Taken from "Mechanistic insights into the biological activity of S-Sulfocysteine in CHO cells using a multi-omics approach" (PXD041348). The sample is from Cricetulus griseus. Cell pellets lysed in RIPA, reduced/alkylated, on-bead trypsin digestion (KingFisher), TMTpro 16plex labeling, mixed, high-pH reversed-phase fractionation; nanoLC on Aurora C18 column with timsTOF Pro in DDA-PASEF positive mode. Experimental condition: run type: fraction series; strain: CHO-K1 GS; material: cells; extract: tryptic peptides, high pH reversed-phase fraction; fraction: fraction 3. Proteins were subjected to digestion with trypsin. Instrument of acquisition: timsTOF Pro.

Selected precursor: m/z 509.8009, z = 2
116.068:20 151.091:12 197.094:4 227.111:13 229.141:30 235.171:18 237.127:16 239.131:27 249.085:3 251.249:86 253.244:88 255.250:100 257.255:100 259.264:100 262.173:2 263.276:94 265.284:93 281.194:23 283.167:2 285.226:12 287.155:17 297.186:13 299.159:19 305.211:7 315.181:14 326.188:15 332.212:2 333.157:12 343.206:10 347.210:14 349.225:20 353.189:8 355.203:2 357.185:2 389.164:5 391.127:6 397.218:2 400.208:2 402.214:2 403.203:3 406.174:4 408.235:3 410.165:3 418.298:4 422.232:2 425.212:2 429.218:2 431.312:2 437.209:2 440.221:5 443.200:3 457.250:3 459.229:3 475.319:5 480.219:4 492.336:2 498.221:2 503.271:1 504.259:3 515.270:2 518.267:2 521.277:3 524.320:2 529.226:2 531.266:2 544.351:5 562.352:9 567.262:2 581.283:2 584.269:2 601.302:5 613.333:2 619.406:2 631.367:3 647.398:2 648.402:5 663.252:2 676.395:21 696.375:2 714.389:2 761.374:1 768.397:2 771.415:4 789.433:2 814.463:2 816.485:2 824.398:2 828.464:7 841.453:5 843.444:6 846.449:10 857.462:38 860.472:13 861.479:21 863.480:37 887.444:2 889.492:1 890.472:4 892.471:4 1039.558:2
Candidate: [TMTpro]-LGSNPAR (confidence 80%)
Precursor neutral mass: 1017.587 Da
Fragment ions:
- 676.395: b4
- 343.206: y3
- 562.352: b3
- 305.211: whole tag
- 440.221: y4-NH3
- 475.319: b2
- 601.302: y6
- 648.402: a4
- 418.298: b1
- 457.250: y4
- 584.269: y6-NH3